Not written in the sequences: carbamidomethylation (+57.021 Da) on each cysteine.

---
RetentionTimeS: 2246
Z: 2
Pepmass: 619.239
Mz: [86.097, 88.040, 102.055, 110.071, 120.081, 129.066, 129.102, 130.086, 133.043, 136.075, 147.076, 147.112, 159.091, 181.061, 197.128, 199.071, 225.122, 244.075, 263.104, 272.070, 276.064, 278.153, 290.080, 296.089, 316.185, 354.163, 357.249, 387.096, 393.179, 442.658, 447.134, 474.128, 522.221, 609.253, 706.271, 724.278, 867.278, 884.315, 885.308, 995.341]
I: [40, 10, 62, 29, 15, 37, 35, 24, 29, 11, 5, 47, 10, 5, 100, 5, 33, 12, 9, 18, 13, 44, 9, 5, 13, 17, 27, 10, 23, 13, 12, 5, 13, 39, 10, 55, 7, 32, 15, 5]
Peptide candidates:
1. [-17.0265]-QIECDSEDMK (prob. 0.99)
PTMs: cyclisation to pyroglutamate on the N-terminus | Molecular formula: C48H76N12O22S2 | Share of listed intensity explained: 76% | Bond coverage: 8 of 9 | Protein: THO complex subunit 1 (THOC1, Q96FV9) | Residues: 601-610 | Protein's organism: Homo sapiens | Precursor neutral mass: 1236.463 Da | Residues whose order the peaks leave open: Q1-I2
What each peak is: y1 = 147.112, y2 = 278.153, y3 = 393.179, y4 = 522.221, y5 = 609.253, y6 = 724.278, y7 = 884.315, y7(2+) = 442.658, b2 = 225.122, b3 = 354.163, y1-H2O = 129.102, y1-NH3 = 130.086, y6-H2O = 706.271, y7-NH3 = 867.278, y8-H2O = 995.341, a2 = 197.128, internal EC-H2O = 272.070, internal CD = 276.064, internal EC = 290.080, internal DSED = 447.134, imm L/I = 86.097, imm D = 88.040, imm E = 102.055, imm C(cam) = 133.043

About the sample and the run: Sampled organism(s): Homo sapiens. Sample conditions: strain: K562; treatment: none (nuclear proteome); extract: nuclear extract, FASP digest; method: label-free, SAX fractionation; fraction: SAX pH 5. Digestion protease: trypsin. The fragments were produced by HCD.